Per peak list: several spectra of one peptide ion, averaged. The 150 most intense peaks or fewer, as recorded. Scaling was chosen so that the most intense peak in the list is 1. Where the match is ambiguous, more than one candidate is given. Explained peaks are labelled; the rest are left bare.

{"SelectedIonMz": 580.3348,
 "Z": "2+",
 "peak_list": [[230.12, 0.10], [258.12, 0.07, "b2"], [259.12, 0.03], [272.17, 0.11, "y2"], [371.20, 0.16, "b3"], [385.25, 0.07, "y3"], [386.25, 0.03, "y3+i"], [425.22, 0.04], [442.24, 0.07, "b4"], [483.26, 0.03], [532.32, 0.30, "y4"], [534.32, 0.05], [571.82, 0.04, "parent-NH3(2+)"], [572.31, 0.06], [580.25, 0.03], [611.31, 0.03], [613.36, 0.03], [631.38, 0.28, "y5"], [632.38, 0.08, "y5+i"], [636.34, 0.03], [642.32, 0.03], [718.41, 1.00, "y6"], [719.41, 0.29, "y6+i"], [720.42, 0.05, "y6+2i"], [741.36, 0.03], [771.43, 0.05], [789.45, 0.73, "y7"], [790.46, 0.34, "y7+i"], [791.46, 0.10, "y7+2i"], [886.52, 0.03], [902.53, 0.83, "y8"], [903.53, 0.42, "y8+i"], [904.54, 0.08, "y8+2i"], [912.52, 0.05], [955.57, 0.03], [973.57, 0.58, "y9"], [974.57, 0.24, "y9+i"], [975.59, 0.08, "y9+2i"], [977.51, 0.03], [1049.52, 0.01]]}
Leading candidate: WALASVFLPR (99%)
Modifications: none
Calculated mass: 1158.6550 Da
Explained intensity: 90%
Backbone bonds with an ion: 8 of 9

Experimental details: Organism of origin: Zea mays. Fragmentation technique: CID.